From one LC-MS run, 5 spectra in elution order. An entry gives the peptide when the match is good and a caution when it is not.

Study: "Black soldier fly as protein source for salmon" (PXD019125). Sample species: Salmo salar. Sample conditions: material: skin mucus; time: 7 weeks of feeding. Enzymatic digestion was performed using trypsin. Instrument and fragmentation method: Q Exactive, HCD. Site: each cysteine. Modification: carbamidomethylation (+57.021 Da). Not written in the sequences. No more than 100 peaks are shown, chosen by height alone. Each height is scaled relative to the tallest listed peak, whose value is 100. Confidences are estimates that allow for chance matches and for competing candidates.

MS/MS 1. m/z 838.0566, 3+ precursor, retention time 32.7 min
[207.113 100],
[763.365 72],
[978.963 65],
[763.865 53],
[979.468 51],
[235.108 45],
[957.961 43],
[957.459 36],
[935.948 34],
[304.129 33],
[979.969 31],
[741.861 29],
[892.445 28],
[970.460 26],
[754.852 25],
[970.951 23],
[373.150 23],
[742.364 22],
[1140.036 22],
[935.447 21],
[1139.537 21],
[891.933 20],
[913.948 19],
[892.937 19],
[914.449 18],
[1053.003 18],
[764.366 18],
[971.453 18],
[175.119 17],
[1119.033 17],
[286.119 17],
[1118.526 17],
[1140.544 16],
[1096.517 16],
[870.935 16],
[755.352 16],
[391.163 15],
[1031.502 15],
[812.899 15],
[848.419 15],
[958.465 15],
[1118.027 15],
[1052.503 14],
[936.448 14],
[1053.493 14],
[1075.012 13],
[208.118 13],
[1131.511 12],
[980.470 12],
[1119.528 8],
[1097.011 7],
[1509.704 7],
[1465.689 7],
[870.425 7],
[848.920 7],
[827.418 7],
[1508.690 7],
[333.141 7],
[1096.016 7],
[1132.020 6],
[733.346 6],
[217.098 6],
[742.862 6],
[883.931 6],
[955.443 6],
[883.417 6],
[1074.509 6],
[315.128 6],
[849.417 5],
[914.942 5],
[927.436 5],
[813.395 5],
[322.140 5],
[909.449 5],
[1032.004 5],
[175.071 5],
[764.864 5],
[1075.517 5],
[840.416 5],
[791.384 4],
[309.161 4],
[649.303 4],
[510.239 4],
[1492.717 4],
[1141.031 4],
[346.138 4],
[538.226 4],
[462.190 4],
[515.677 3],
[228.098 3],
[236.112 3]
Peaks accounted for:
| m/z | ion |
|---|---|
| 175.12 | y(1) |
| 909.45 | y(8) |
| 763.37 | y(14) 2+ |
| 812.90 | y(15) 2+ |
| 848.42 | y(16) 2+ |
| 891.93 | y(17) 2+ |
| 935.45 | y(18) 2+ |
| 978.96 | y(19) 2+ |
| 1052.50 | y(20) 2+ |
| 1096.02 | y(21) 2+ |
| 1139.54 | y(22) 2+ |
| 235.11 | b(2) |
| 322.14 | b(3) |
| 1508.69 | y(14)-NH3 |
| 754.85 | y(14)-NH3 2+ |
| 883.42 | y(17)-NH3 2+ |
| 970.46 | y(19)-NH3 2+ |
| 217.10 | b(2)-H2O |
| 304.13 | b(3)-H2O |
| 391.16 | b(4)-H2O |
| 538.23 | b(5)-H2O |
| 207.11 | a(2) |
| 175.07 | internal-SS |
| 333.14 | internal-SSSA |
| 208.12 | a(2) iso1 |
| 236.11 | b(2) iso1 |
| 755.35 | y(14)-NH3 2+ iso1 |
| 763.87 | y(14) 2+ iso1 |
| 764.37 | y(14) 2+ iso2 |
| 764.86 | y(14) 2+ iso3 |
| 813.40 | y(15) 2+ iso1 |
| 848.92 | y(16) 2+ iso1 |
| 849.42 | y(16) 2+ iso2 |
| 935.95 | y(18) 2+ iso1 |
| 936.45 | y(18) 2+ iso2 |
| 979.47 | y(19) 2+ iso1 |
| 979.97 | y(19) 2+ iso2 |
| 980.47 | y(19) 2+ iso3 |
| 1053.00 | y(20) 2+ iso1 |
| 1096.52 | y(21) 2+ iso1 |
| 1097.01 | y(21) 2+ iso2 |
| 1140.04 | y(22) 2+ iso1 |
| 1140.54 | y(22) 2+ iso2 |
| 1509.70 | y(14)-NH3 iso1 |
First choice: SFSSFSSSAVPMGSSR[+0.9840]MSSSSVRR (tentative, 40%)
Observed mass: 2511.148 Da

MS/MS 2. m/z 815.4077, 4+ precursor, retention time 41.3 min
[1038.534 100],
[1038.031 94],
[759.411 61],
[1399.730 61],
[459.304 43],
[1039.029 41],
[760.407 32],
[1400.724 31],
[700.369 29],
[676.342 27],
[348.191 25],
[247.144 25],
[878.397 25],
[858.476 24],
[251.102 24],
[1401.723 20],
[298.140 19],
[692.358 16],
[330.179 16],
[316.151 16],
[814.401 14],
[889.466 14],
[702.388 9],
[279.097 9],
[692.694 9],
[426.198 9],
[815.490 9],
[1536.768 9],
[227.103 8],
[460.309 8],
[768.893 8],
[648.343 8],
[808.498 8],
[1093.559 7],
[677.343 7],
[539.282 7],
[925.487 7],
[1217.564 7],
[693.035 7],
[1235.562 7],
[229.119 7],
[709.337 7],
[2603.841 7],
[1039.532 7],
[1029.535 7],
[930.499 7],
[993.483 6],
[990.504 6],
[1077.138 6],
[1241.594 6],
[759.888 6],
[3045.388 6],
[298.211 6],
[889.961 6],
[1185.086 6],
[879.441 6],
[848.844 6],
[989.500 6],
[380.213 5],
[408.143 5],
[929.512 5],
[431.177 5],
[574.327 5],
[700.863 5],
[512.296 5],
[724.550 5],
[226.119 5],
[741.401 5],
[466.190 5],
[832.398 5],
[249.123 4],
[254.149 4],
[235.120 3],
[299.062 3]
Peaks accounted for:
| m/z | ion |
|---|---|
| 459.30 | y(4) |
| 574.33 | y(5) |
| 702.39 | y(7) |
| 759.41 | y(8) |
| 380.21 | y(8) 2+ |
| 858.48 | y(9) |
| 929.51 | y(10) |
| 1399.73 | y(16) |
| 700.37 | y(16) 2+ |
| 1536.77 | y(17) |
| 768.89 | y(17) 2+ |
| 889.47 | y(20) 2+ |
| 989.50 | y(22) 2+ |
| 1038.03 | y(23) 2+ |
| 692.36 | y(23) 3+ |
| 1241.59 | y(26) 2+ |
| 247.14 | b(2) |
| 348.19 | b(3) |
| 741.40 | y(8)-H2O |
| 759.89 | y(17)-H2O 2+ |
| 1029.54 | y(23)-NH3 2+ |
| 1093.56 | y(24)-H2O 2+ |
| 330.18 | b(3)-H2O |
| 227.10 | internal-EP |
| 229.12 | internal-LD |
| 235.12 | internal-HP |
| 249.12 | internal-FT |
| 251.10 | internal-DY-CO |
| 279.10 | internal-DY |
| 298.14 | internal-PEA |
| 316.15 | internal-LDS |
| 426.20 | internal-PEAGA |
| 431.18 | internal-DSLD |
| 539.28 | internal-PEAGAI |
| 460.31 | y(4) iso1 |
| 692.69 | y(23) 3+ iso1 |
| 760.41 | y(8) iso1 |
| 889.96 | y(20) 2+ iso1 |
| 1038.53 | y(23) 2+ iso1 |
| 1039.03 | y(23) 2+ iso2 |
| 1039.53 | y(23) 2+ iso3 |
| 1400.72 | y(16) iso1 |
| 1401.72 | y(16) iso2 |
First choice: VFTLDSLDYEPEAGAIHPGGSTAAVGGADGKVR selected as M+1 (good, 90%)
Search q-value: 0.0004
Observed mass: 3257.602 Da (M+1 peak)

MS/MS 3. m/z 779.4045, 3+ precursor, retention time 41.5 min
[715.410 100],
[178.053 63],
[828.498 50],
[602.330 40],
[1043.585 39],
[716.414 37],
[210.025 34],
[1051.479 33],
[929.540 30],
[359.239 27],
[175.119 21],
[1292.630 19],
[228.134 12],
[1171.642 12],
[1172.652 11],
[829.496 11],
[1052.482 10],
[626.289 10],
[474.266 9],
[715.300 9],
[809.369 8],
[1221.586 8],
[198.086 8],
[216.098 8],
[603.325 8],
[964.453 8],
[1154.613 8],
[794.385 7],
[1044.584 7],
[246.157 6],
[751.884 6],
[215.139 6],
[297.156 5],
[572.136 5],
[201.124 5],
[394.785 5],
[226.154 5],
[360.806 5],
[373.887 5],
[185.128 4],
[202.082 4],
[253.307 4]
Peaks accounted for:
| m/z | ion |
|---|---|
| 175.12 | y(1) |
| 246.16 | y(2) |
| 359.24 | y(3) |
| 474.27 | y(4) |
| 602.33 | y(5) |
| 715.41 | y(6) |
| 828.50 | y(7) |
| 929.54 | y(8) |
| 1043.59 | y(9) |
| 1171.64 | y(11) |
| 228.13 | b(2) |
| 626.29 | b(6) |
| 794.39 | b(8) |
| 1051.48 | b(10) |
| 1221.59 | b(12) |
| 1292.63 | b(13) |
| 1154.61 | y(11)-NH3 |
| 297.16 | b(3)-H2O |
| 185.13 | internal-IA |
| 198.09 | internal-NT-H2O |
| 202.08 | internal-NS |
| 215.14 | internal-TI |
| 216.10 | internal-NT |
| 716.41 | y(6) iso1 |
| 829.50 | y(7) iso1 |
| 1044.58 | y(9) iso1 |
| 1052.48 | b(10) iso1 |
| 1172.65 | y(11) iso1 |
First choice: INSSSHPAQELGANTILQDIAR selected as M+1 (firm, 99%)
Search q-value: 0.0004
Observed mass: 2335.192 Da (M+1 peak)

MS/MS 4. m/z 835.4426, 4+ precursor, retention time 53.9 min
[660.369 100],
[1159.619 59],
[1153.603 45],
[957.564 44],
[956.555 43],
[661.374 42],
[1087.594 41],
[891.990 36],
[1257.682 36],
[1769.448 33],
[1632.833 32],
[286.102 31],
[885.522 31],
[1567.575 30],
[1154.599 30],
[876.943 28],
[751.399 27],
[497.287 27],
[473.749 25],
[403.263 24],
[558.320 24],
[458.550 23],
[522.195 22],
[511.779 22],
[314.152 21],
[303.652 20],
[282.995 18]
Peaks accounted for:
| m/z | ion |
|---|---|
| 660.37 | y(6) |
| 885.52 | y(8) |
| 956.56 | y(9) |
| 1087.59 | y(10) |
| 1257.68 | y(12) |
| 1153.60 | b(11) |
| 661.37 | y(6) iso1 |
| 957.56 | y(9) iso1 |
| 1154.60 | b(11) iso1 |
First choice: SSPLFNHLSAVSESVPALGWVAMAPKPGPYVK selected as M+2 (tentative, 60%)
Observed mass: 3337.741 Da (M+2 peak)

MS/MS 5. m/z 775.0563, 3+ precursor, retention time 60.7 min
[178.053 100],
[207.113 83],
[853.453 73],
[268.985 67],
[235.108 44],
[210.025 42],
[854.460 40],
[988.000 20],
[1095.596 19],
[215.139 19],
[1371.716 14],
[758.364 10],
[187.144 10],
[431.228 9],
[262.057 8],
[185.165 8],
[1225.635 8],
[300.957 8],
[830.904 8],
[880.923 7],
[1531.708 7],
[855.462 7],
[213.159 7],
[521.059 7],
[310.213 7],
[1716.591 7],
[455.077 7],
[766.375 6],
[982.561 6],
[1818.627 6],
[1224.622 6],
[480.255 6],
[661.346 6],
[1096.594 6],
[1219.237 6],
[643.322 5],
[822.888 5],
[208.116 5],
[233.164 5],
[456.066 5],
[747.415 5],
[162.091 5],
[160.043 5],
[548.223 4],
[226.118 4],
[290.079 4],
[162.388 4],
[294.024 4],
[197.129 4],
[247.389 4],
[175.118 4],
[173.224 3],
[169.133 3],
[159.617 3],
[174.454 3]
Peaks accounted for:
| m/z | ion |
|---|---|
| 175.12 | y(1) |
| 480.26 | y(4) |
| 643.32 | y(5) |
| 853.45 | y(7) |
| 1095.60 | y(9) |
| 1224.62 | y(10) |
| 1371.72 | y(11) |
| 1531.71 | y(12) |
| 766.38 | y(12) 2+ |
| 830.90 | y(13) 2+ |
| 235.11 | b(2) |
| 431.23 | b(4)-H2O |
| 207.11 | a(2) |
| 208.12 | a(2) iso1 |
| 854.46 | y(7) iso1 |
| 855.46 | y(7) iso2 |
| 1096.59 | y(9) iso1 |
| 1225.64 | y(10) iso1 |
First choice: SFLTLVECFENKPLYFASR selected as M+2 (good, 85%)
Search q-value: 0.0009
Protein match: Annexin (LOC106561857, A0ABM3CDB3)
Protein positions: 288-306
Observed mass: 2322.147 Da (M+2 peak)